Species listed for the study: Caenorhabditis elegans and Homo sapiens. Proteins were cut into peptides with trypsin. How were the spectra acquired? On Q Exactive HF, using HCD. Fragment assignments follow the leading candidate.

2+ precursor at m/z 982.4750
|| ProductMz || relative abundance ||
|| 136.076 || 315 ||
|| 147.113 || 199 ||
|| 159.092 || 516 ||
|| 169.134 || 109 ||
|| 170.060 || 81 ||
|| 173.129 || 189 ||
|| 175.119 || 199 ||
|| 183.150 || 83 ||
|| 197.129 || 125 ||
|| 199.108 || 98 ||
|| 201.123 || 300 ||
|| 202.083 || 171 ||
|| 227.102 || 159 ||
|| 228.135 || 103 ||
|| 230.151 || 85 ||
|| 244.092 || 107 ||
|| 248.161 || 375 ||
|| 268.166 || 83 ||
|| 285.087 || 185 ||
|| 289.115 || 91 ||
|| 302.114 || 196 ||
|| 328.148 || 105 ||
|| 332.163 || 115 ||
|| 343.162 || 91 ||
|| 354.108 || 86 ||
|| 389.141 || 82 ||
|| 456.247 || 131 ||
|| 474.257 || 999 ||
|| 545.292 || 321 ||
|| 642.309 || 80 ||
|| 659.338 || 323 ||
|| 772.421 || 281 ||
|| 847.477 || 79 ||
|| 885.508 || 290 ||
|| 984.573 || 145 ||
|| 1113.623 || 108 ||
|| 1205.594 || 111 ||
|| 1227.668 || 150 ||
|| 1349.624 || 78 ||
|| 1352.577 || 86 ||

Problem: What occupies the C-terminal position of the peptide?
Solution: K, lysine.

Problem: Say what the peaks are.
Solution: 147.113 -> y(1), 248.161 -> y(2), 474.257 -> y(4), 545.292 -> y(5), 659.338 -> y(6), 772.421 -> y(7), 885.508 -> y(8), 984.573 -> y(9), 1113.623 -> y(10), 1227.668 -> y(11), 302.114 -> b(2), 230.151 -> y(2)-H2O, 456.247 -> y(4)-H2O, 642.309 -> y(6)-NH3, 199.108 -> internal-PE-CO, 202.083 -> internal-SN, 227.102 -> internal-PE, 228.135 -> internal-LN, 244.092 -> internal-NE, 289.115 -> internal-SNS, 328.148 -> internal-PET, 343.162 -> internal-NEV, 159.092 -> immonium W

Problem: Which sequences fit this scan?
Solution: WDSNSFNEVLLNAPETK
ID confidence: 99%